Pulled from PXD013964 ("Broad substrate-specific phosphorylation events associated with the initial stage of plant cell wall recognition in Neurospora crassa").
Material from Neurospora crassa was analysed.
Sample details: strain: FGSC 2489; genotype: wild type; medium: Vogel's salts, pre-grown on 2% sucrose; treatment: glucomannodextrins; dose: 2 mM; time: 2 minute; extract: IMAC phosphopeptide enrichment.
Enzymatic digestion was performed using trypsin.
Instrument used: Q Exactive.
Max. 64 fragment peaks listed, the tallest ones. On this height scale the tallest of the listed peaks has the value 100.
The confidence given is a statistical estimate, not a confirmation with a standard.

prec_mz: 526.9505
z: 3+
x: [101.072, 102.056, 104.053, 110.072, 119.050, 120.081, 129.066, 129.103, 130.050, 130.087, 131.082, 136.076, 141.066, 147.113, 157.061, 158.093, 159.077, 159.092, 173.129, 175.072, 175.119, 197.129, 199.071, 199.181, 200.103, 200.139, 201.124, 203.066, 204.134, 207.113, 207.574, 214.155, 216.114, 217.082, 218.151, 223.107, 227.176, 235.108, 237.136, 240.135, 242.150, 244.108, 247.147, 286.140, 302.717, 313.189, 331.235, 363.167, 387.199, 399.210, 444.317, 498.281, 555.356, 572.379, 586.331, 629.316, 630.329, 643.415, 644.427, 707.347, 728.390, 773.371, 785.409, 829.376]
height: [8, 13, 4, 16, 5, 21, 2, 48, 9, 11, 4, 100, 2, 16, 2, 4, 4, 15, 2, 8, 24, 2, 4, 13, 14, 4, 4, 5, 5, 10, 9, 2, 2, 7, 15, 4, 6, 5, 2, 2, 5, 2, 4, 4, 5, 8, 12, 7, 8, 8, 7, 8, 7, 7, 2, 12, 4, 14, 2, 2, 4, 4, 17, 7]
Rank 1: VKEEASEYAQILAK [confident, 99%]
Calculated mass: 1577.8301 Da
Matched intensity: 48%
Protein: 40S ribosomal protein S6 (NCU08502, V5INQ2)
Residues: 204-217
Organism: Neurospora crassa
Residues whose order the peaks leave open: V1-E7
Peak assignments:
136.076  Imm-Y
129.103  y1-H2O
147.113  y1
218.151  y2
643.415  y6
102.056  Imm-E
331.235  y3
130.087  y1-NH3
101.072  Imm-Q
313.189  int. AQI
444.317  y4
363.167  int. YAQ
555.356  y5-NH3
572.379  y5
201.124  y2-NH3
773.371  b7
200.139  y2-H2O